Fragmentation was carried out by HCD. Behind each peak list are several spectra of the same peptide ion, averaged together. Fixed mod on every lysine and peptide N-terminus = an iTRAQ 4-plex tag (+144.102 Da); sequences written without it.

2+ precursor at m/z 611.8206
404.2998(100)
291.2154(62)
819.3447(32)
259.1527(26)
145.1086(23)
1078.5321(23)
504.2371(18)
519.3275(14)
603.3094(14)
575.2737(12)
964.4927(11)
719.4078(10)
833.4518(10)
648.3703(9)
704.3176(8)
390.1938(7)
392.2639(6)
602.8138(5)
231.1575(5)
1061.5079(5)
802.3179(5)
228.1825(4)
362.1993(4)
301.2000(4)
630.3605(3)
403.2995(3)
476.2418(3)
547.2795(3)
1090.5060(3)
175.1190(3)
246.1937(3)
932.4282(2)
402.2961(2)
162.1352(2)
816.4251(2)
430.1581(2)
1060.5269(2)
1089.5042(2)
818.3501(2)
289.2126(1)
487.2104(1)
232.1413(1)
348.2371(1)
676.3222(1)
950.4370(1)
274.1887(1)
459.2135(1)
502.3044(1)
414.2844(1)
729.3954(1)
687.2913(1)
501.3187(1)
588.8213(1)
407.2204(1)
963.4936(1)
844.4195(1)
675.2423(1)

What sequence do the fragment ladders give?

Precursor: m/z 611.8206; charge: 2+; neutral mass: 1221.627 Da.

From the C-terminus, the y series, with water plus one proton (19.018) as its origin:
y1 291.2154: +272.1976 = K(+144.10)
y2 404.2998: +113.0844 = L/I
y3 519.3275: +115.0277 = D
y4 648.3703: +129.0428 = E
y5 719.4078: +71.0375 = A
y6 833.4518: +114.0440 = N
y7 964.4927: +131.0409 = M
Step from the final y ion to the whole peptide (MH+): 258.14 = N with the terminal +144.10

The b ladder begins at 1.007 (a proton) and is read from the N-terminus:
b1 259.1527: +258.1454 = N with the terminal +144.10
b2 390.1938: +131.0411 = M
b3 504.2371: +114.0433 = N
b4 575.2737: +71.0366 = A
b5 704.3176: +129.0439 = E
b6 819.3447: +115.0271 = D
b7 932.4282: +113.0835 = L/I
From the last b ion to the whole peptide (MH+ - H2O): 272.20 = K(+144.10)

The peptide comes out as NMNAEDIK, calculated mass 1221.627 Da. Telling L from I takes more than these masses.

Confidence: very strong, 99%
Explained peaks: whole tag (145.1086) | a1 (231.1575) | b1 (259.1527) | y1-NH3 (274.1887) | y1 (291.2154) | a2 (362.1993) | b2 (390.1938) | y2 (404.2998) | internal NAED (430.1581) | a3 (476.2418) | b3-NH3 (487.2104) | y3-H2O (501.3187) | y3-NH3 (502.3044) | b3 (504.2371) | y3 (519.3275) | a4 (547.2795) | b4 (575.2737) | p-H2O 2+ (602.8138) | p-NH3 2+ (603.3094) | y4-H2O (630.3605) | y4 (648.3703) | a5 (676.3222) | b5-NH3 (687.2913) | b5 (704.3176) | y5 (719.4078) | b6-NH3 (802.3179) | y6-NH3 (816.4251) | b6 (819.3447) | y6 (833.4518) | b7 (932.4282) | y7 (964.4927)